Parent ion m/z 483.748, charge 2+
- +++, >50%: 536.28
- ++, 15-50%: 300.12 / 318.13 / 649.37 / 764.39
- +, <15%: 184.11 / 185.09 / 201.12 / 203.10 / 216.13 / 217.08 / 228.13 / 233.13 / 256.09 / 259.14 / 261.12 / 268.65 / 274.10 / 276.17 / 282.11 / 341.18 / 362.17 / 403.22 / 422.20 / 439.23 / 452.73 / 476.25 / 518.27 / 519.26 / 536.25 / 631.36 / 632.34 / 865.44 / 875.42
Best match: TTDIPYTR
Chance of being right: 0.99
Mods: none | Elemental formula: C42H67N11O15 | Calculated monoisotopic mass: 965.4818 Da | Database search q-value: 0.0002 | Organism: Chlorobaculum tepidum | Measured neutral mass: 965.481 Da | Stretches of unproven order: T7-R8
Matched peaks: {"b2-H2O": 185.09, "b2": 203.10, "int(TD)": 217.08, "int(PY-CO)": 233.13, "y2-NH3": 259.14, "int(PY)": 261.12, "y4(2+)": 268.65, "y2": 276.17, "b3-H2O": 300.12, "b3": 318.13, "int(PYT)": 362.17, "y3-NH3": 422.20, "y3": 439.23, "y4-H2O": 518.27, "y4-NH3": 519.26, "y4": 536.28, "y5-H2O": 631.36, "y5-NH3": 632.34, "y5": 649.37, "y6": 764.39, "y7": 865.44}

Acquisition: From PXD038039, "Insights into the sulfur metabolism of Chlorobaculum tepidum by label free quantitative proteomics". The sample was prepared from Chlorobaculum tepidum TLS. Sample details: material: extracellular sulfur globules; time: 40 hours post incubation. Digestion: trypsin. Frag. method: HCD.